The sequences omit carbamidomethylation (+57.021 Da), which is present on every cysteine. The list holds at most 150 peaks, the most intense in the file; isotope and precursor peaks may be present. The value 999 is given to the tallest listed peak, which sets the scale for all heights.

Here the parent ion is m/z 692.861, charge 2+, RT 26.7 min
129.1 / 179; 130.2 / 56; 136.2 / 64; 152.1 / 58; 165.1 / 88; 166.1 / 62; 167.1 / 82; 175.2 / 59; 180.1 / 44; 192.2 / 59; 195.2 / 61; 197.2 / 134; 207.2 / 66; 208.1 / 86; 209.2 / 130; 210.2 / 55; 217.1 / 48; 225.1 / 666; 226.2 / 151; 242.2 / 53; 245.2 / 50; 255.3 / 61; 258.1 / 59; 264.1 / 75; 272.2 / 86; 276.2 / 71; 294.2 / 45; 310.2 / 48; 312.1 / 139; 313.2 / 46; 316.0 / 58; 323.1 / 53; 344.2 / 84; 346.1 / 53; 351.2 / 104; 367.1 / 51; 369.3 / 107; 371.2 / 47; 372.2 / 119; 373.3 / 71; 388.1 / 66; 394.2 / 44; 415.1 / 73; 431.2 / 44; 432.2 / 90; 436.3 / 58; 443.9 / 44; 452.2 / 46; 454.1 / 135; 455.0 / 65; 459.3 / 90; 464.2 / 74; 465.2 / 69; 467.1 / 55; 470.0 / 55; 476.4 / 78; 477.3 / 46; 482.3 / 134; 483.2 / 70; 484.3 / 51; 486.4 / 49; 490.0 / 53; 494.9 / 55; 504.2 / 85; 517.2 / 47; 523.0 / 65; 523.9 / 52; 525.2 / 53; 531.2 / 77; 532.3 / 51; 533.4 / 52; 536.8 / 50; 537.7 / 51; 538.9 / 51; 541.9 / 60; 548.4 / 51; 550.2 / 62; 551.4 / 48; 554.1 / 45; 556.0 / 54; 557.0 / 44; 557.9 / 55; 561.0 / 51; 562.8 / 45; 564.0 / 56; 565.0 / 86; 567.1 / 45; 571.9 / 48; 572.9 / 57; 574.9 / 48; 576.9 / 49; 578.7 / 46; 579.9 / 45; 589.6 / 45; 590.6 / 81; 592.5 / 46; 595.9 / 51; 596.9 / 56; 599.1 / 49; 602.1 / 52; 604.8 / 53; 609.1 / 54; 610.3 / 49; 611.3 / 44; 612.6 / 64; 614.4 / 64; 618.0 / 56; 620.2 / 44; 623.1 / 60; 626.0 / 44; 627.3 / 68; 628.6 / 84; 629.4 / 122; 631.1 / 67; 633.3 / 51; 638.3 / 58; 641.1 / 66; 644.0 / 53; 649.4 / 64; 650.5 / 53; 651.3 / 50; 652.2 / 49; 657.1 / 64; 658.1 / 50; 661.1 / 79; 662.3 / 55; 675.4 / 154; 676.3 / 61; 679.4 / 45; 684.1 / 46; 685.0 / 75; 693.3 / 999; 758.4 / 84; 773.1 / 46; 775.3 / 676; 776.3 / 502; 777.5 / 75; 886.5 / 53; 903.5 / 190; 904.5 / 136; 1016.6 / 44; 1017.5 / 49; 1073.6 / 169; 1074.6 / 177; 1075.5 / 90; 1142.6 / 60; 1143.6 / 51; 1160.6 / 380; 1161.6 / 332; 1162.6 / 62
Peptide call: SHSGLKPFVCPR
Posterior probability: 0.99
Theoretical neutral mass: 1383.7081 Da; Matched intensity: 29%; Cleavages seen: 10 of 11; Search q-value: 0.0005; Species: Homo sapiens; Order not shown by the fragments: P7-F8
Fragment matches: 175.2 y1, 207.2 b2-H2O, 225.1 b2, 272.2 y2, 312.1 b3, 351.2 b4-H2O, 369.3 b4, 432.2 y3, 452.2 y7²⁺, 464.2 b5-H2O, 482.3 b5, 531.2 y4, 649.4 y11²⁺, 679.4 a7, 775.3 y6, 886.5 y7-NH3, 903.5 y7, 904.5 y7 isotope, 1016.6 y8, 1073.6 y9, 1142.6 y10-H2O, 1160.6 y10, 1161.6 y10 isotope

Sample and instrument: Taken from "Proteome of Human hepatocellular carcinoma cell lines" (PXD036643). Species: Homo sapiens. Sample conditions: run type: fraction series; strain: HCCLM3; material: cultured cells; health: hepatocellular carcinoma; medium: DMEM with 10% fetal bovine serum; extract: whole-cell lysate tryptic peptides, high-pH reversed-phase fractionated; fraction: 6. Protease for the digest: trypsin. The mass spectrometer used was Q Exactive HF, with HCD as the fragmentation method. Low-resolution MS/MS; allow 0.5 m/z on fragment masses.